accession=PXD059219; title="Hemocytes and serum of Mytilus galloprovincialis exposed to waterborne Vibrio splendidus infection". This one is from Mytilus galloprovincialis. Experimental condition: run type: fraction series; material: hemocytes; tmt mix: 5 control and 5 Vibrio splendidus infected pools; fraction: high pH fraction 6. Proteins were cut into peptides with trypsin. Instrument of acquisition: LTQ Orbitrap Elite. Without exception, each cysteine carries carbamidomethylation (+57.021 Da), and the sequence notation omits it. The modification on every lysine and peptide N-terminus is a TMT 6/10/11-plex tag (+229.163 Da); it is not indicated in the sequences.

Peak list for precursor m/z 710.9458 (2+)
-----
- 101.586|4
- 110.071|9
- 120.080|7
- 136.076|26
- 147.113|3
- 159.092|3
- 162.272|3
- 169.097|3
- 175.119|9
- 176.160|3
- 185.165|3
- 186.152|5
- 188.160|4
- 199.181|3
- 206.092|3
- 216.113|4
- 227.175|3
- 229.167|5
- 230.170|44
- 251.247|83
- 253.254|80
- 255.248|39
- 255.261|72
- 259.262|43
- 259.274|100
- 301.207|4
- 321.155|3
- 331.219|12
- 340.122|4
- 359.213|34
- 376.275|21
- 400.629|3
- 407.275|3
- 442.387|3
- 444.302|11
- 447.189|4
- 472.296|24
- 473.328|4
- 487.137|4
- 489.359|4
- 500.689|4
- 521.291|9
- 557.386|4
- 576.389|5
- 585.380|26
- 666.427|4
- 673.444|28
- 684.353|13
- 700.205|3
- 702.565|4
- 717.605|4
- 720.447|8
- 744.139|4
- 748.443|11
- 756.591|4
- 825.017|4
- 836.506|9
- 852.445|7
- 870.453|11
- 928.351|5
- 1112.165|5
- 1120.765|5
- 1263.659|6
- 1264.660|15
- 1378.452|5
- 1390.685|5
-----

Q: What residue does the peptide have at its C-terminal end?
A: K, lysine.

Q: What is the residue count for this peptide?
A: Number of residues: 8.

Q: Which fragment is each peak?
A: 376.275 = y1 +K, 489.359 = y2 +L, 576.389 = y3 +S, 673.444 = y4 +P, 836.506 = y5 +Y, 359.213 = b1 +E, 472.296 = b2 +I, 585.380 = b3 +L, 748.443 = b4 +Y, 331.219 = a1, 444.302 = a2, 557.386 = a3, 720.447 = a4, 136.076 = imm(Y), 230.170 = tag ion

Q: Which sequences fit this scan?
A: EILYPSLK
How sure: 99%

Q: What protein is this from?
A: Peroxin-19 (MGAL_10B053591, A0A8B6D3K4), residues 194 to 201.